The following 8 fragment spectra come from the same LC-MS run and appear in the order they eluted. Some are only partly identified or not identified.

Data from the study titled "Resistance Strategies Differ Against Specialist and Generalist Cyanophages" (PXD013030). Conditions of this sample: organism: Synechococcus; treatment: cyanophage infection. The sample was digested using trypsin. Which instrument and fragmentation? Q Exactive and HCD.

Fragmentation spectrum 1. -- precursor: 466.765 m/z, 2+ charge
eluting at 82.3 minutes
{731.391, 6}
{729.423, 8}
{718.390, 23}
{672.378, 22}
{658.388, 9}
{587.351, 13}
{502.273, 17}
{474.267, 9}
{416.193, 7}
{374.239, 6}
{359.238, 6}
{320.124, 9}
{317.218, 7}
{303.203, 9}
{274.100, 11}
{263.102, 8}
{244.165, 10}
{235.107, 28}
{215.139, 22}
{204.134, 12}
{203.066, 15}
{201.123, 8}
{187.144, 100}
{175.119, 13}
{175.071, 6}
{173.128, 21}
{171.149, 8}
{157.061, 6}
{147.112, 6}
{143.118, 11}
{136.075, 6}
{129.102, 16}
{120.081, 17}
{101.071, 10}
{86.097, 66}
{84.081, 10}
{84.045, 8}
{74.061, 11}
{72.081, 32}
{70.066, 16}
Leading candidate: no peptide assigned

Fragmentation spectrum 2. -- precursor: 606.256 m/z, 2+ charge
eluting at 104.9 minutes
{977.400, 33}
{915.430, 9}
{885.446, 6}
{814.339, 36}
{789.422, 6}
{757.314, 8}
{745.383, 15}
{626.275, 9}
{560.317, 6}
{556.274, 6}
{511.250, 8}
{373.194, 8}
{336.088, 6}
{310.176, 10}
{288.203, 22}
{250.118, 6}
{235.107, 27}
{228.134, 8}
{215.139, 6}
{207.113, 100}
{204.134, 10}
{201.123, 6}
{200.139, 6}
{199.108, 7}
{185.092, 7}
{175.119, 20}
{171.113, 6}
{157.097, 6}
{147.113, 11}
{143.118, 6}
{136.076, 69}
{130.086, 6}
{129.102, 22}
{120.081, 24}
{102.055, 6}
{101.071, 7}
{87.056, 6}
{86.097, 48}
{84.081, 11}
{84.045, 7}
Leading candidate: SFYGMN[Deamidated]SNYK 95%
PTMs: deamidation on N6; Intensity explained: 61%; Cleavages seen: 7 of 9; Order not fixed by the main ion series: S1-F2, S7-N8
Fragment assignments: imm. K-NH3 = 84.081 | imm. N = 87.056 | imm. F = 120.081 | y1-H2O = 129.102 | y1-NH3 = 130.086 | imm. Y = 136.076 | y1 = 147.113 | a2 = 207.113 | b2 = 235.107 | y2 = 310.176 | y4 = 511.250 | y5 = 626.275 | y6 = 757.314 | y7 = 814.339 | y8 = 977.400

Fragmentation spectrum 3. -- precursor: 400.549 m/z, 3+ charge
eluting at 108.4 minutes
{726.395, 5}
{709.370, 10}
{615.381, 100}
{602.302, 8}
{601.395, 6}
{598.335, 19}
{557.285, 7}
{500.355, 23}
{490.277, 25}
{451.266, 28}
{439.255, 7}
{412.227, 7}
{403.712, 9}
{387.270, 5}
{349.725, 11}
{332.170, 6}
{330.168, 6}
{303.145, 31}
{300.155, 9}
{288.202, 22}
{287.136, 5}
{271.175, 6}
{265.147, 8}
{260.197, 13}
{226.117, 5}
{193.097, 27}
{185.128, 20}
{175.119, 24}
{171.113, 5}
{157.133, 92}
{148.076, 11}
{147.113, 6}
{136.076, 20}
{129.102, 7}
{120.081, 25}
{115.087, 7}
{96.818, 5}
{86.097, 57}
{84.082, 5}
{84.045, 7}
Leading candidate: GYRPQFYIR 99%
PTMs: none; Intensity explained: 43%; Cleavages seen: 7 of 8; Order not fixed by the main ion series: G1-Y2
Fragment assignments: imm. Q-NH3 = 84.045 | imm. L/I = 86.097 | imm. F = 120.081 | imm. Y = 136.076 | y1 = 175.119 | a2 = 193.097 | int PQ = 226.117 | y2-NH3 = 271.175 | y2 = 288.202 | y6-NH3++ = 403.712 | y6++ = 412.227 | y3 = 451.266 | y7++ = 490.277 | y4 = 598.335 | b5 = 602.302 | y5-NH3 = 709.370 | y5 = 726.395

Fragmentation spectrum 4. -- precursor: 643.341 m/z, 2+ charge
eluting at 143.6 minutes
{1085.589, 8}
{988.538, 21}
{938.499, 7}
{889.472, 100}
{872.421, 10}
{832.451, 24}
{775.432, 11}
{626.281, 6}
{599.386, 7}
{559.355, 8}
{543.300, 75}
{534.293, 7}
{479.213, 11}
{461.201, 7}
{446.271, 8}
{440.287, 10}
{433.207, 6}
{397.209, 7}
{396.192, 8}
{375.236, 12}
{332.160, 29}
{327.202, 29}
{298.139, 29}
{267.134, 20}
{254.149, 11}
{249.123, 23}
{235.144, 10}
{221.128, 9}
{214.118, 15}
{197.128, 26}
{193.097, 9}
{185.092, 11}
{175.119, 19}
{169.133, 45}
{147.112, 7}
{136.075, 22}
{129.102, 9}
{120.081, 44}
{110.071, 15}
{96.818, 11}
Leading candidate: T[Formyl]APVGGSELASLR 50%; alternatively [Formyl]-TAPVGGSELASLR 40%
Positional isomers that this scan does not fully resolve.
Fragment assignments, taking the likeliest candidate: int PV-CO = 169.133 | y1 = 175.119 | int PV = 197.128 | int VGG = 214.118 | int PVG = 254.149 | b3 = 298.139 | y3 = 375.236 | b4 = 397.209 | y4 = 446.271 | y11-H2O++ = 534.293 | y11++ = 543.300 | y5 = 559.355 | y7 = 775.432 | y8 = 832.451 | y9 = 889.472 | y10 = 988.538 | y11 = 1085.589

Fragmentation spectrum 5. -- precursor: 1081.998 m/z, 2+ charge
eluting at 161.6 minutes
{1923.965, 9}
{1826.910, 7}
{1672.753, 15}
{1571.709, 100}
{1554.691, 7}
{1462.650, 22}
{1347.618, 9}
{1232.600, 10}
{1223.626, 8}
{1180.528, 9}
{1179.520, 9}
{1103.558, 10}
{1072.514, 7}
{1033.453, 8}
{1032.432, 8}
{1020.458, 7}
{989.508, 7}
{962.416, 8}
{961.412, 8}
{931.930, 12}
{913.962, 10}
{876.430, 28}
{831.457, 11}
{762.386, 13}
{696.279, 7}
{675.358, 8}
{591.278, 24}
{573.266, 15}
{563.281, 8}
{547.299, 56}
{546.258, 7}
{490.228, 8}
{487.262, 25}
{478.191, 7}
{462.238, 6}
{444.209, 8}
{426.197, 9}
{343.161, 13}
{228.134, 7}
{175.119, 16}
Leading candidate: ADLPDGATQ[Deamidated]LFAGC[Carbamidomethyl]AADPQSR isolated at M+1 70%; alternatively ADLPDGATQLFAGC[Carbamidomethyl]AADPQSR isolated at M+2 10%; alternatively other 20%
The extra dalton could be deamidation or an isotope peak.
Fragment assignments, taking the likeliest candidate: y1 = 175.119 | y4 = 487.262 | y9 = 961.412 | y9 isotope = 962.416 | y11 = 1179.520 | y11 isotope = 1180.528

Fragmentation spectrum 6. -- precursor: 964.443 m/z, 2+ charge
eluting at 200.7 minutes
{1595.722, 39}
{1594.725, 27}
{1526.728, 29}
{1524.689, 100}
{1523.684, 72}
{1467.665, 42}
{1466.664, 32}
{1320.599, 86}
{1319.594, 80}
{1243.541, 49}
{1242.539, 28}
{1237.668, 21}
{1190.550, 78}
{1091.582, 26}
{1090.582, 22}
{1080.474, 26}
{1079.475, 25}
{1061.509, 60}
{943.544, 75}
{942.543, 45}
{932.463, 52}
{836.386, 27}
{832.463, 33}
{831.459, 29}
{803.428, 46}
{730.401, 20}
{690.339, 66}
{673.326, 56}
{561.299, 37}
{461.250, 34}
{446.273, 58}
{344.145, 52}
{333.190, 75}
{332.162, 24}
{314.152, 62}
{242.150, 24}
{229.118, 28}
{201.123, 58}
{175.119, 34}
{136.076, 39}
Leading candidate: LSMAGFEEEEIEDLSAR isolated at M+2 99%
PTMs: none; Intensity explained: 64%; Cleavages seen: 14 of 16; Order not fixed by the main ion series: L1-S2, S15-A16
Fragment assignments: y1 = 175.119 | b2 = 201.123 | int DL = 229.118 | b3-H2O = 314.152 | b3 = 332.162 | y3 = 333.190 | y4 = 446.273 | y5 = 561.299 | y6 = 690.339 | y7 = 803.428 | y8 = 932.463 | y9 = 1061.509 | y10 = 1190.550 | y11 = 1319.594 | y11 isotope = 1320.599 | y12 = 1466.664 | y12 isotope = 1467.665 | y13 = 1523.684 | y13 isotope = 1524.689 | y14 = 1594.725 | y14 isotope = 1595.722

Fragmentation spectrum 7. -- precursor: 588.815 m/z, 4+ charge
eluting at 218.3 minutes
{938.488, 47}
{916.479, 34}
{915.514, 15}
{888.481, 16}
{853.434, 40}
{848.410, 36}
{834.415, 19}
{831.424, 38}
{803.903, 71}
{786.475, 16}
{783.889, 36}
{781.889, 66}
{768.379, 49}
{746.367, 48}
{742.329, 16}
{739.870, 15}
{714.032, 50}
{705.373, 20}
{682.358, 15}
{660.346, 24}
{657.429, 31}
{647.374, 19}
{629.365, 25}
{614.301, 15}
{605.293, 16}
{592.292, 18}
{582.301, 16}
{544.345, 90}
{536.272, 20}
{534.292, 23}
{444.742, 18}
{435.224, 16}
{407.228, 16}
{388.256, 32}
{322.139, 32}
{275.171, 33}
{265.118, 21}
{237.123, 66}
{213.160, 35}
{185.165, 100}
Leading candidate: no reliable match

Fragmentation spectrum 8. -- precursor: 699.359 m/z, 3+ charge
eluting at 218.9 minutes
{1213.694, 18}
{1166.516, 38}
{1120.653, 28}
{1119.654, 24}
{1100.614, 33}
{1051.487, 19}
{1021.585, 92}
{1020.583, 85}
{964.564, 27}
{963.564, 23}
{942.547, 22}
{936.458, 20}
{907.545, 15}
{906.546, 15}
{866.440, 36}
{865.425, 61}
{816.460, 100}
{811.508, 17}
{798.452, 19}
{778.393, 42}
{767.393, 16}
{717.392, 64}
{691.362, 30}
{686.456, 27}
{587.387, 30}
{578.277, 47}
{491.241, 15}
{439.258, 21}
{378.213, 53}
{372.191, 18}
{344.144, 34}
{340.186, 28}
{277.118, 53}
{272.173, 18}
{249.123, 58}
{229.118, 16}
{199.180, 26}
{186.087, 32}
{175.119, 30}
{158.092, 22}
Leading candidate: N[Deamidated]LNTNNQAVFIVLEASGYK 45%; alternatively NLNTN[Deamidated]NQAVFIVLEASGYK 5%; alternatively NLNTNN[Deamidated]QAVFIVLEASGYK 5%; alternatively other 45%
Fragment assignments, taking the likeliest candidate: b2 = 229.118 | y7 = 767.393